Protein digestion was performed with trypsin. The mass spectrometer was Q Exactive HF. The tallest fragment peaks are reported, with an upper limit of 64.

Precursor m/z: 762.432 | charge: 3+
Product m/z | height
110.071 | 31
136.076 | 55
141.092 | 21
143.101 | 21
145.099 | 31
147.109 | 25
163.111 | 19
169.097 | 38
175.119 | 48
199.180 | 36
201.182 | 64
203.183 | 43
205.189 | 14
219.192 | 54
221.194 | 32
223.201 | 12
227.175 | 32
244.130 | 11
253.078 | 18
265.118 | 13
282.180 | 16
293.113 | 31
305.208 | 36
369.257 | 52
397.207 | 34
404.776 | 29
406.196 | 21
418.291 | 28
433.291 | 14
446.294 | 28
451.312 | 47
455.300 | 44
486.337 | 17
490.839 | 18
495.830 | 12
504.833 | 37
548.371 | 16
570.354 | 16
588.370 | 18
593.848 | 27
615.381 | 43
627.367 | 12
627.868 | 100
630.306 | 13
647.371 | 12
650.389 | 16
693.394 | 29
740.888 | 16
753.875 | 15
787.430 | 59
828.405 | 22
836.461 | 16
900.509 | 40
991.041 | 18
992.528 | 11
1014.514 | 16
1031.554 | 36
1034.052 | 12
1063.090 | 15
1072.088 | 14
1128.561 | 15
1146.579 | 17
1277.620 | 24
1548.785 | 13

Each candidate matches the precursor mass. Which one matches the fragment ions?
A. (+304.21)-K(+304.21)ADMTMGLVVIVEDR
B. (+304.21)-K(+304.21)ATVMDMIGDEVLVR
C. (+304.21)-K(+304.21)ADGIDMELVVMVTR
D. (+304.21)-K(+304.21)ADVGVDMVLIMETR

Option B: (+304.21)-K(+304.21)ATVMDMIGDEVLVR. Matches among the b and y ions: 4 for A, 16 for B, 4 for C and 5 for D.

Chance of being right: 99%
Peak annotations: y1 175.119 | b1²⁺ 369.257 | b2²⁺ 404.776 | b3-H2O²⁺ 446.294 | b3²⁺ 455.300 | y4 486.337 | b4-H2O²⁺ 495.830 | b4²⁺ 504.833 | b5²⁺ 570.354 | y5 615.381 | b6²⁺ 627.868 | y11-H2O²⁺ 630.306 | b7²⁺ 693.394 | y7 787.430 | y8 900.509 | y9-NH3 1014.514 | y9 1031.554 | y10-H2O 1128.561 | y10 1146.579 | y11 1277.620 | y14 1548.785